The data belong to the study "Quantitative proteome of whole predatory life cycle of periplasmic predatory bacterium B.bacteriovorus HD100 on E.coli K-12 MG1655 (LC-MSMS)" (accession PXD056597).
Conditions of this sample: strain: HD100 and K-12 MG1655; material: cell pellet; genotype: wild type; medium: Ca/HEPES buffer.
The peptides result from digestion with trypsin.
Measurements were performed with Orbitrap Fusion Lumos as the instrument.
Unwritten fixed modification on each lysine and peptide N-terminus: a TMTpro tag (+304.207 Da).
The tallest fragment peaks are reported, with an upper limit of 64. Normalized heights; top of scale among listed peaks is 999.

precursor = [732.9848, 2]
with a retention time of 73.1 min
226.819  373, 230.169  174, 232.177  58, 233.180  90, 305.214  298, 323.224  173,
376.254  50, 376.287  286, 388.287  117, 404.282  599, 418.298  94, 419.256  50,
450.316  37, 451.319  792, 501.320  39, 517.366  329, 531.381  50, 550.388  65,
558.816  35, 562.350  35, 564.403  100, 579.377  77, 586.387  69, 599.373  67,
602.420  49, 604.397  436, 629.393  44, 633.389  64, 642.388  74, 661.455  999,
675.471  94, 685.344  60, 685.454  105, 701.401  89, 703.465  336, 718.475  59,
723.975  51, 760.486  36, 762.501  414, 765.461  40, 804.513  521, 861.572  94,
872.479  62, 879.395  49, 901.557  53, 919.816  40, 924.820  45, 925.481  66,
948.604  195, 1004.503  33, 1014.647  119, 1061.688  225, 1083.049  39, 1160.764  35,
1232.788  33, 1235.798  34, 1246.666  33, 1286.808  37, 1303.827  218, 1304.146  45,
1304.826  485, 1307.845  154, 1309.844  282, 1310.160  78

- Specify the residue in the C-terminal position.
  K, lysine.

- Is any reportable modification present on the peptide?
  No, there is none to report.

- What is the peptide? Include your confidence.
  VLSVTPIK
Probability correct: 0.99

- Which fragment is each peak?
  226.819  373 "none", 230.169  174 "none", 232.177  58 "none", 233.180  90 "none", 305.214  298 "intact tag", 323.224  173 "none",
376.254  50 "none", 376.287  286 "a1", 388.287  117 "none", 404.282  599 "b1", 418.298  94 "none", 419.256  50 "none",
450.316  37 "none", 451.319  792 "y1", 501.320  39 "none", 517.366  329 "b2", 531.381  50 "none", 550.388  65 "none",
558.816  35 "none", 562.350  35 "none", 564.403  100 "y2", 579.377  77 "none", 586.387  69 "b3-H2O", 599.373  67 "none",
602.420  49 "none", 604.397  436 "b3", 629.393  44 "none", 633.389  64 "none", 642.388  74 "none", 661.455  999 "y3",
675.471  94 "a4", 685.344  60 "none", 685.454  105 "b4-H2O", 701.401  89 "none", 703.465  336 "b4", 718.475  59 "none",
723.975  51 "prec-H2O 2+", 760.486  36 "none", 762.501  414 "y4", 765.461  40 "none", 804.513  521 "b5", 861.572  94 "y5",
872.479  62 "none", 879.395  49 "none", 901.557  53 "b6", 919.816  40 "none", 924.820  45 "none", 925.481  66 "none",
948.604  195 "y6", 1004.503  33 "none", 1014.647  119 "b7", 1061.688  225 "y7", 1083.049  39 "none", 1160.764  35 "none",
1232.788  33 "none", 1235.798  34 "none", 1246.666  33 "none", 1286.808  37 "none", 1303.827  218 "none", 1304.146  45 "none",
1304.826  485 "none", 1307.845  154 "none", 1309.844  282 "none", 1310.160  78 "none"

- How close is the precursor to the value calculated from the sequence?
  -1.5 ppm, based on a calculated m/z of 732.9859.